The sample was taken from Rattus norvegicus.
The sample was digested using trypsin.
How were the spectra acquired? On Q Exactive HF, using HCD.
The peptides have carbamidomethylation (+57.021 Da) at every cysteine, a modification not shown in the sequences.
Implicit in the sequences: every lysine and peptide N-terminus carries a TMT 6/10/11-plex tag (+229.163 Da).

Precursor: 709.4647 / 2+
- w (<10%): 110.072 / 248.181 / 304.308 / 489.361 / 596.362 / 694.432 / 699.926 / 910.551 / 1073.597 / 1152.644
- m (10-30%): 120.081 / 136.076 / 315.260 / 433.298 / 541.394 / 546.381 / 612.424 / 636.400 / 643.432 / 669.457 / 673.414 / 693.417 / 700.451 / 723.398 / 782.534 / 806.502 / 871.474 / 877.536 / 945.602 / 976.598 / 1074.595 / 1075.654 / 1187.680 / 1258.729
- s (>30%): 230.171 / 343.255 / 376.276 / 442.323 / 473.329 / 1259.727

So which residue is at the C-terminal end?
Lysine (K)

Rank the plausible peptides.
LVVAGLYPK (0.99)

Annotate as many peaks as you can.
136.076 immonium Y; 230.171 whole tag; 315.260 a1; 343.255 b1; 376.276 y1; 442.323 b2; 473.329 y2; 541.394 b3; 612.424 b4; 636.400 y3; 669.457 b5; 700.451 precursor-H2O 2+; 782.534 b6; 806.502 y5; 877.536 y6; 945.602 b7; 976.598 y7; 1075.654 y8

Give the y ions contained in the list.
y1, y2, y3, y5, y6, y7 and y8.

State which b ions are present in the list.
b1, b2, b3, b4, b5, b6 and b7.

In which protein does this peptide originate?
Immunoglobulin superfamily member 1 (Igsf1, Q925N6), residues 210 to 218.

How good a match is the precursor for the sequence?
Since the calculated m/z is 709.4628, the error works out to +2.7 ppm.